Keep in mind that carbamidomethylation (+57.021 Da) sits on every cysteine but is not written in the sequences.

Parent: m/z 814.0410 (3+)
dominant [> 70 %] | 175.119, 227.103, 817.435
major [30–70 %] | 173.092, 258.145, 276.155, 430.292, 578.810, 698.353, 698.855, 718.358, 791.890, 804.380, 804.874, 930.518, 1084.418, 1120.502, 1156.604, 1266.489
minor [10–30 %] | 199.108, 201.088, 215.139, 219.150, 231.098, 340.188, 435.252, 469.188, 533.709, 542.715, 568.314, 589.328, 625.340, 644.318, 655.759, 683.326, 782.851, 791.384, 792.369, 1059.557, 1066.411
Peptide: EAPSSEEHNSSEPEIVEDVVEK - 0.90
Mods: none; Calculated mass: 2439.0925 Da; Error: +3.5 ppm; Explained intensity: 43%; Cleavages seen: 8 of 21; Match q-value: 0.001; Protein match: 32 kDa GBP (lec-2, Q20684); Organism: Caenorhabditis elegans; Precursor neutral mass: 2439.101 Da; Cleavage: one end was not made by the enzyme; Order not shown by the fragments: E1-A2, P3-E12, D18-V20, E21-K22
Labelled peaks: 817.435 -> y7, 1156.604 -> y10, 578.810 -> y10^2, 930.518 -> y8, 718.358 -> y6, 173.092 -> a2, 276.155 -> y2, 258.145 -> y2-H2O, 1120.502 -> y20^2, 1266.489 -> b12-H2O, 683.326 -> internal-PEIVED, 1059.557 -> y9, 340.188 -> internal-PEI, 589.328 -> y5, 201.088 -> b2

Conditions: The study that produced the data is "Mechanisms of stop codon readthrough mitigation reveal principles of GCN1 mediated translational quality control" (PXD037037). Species listed for the study: Caenorhabditis elegans and Homo sapiens. Digestion: trypsin. Mass spectrometer: Q Exactive HF. Fragmentation method: HCD.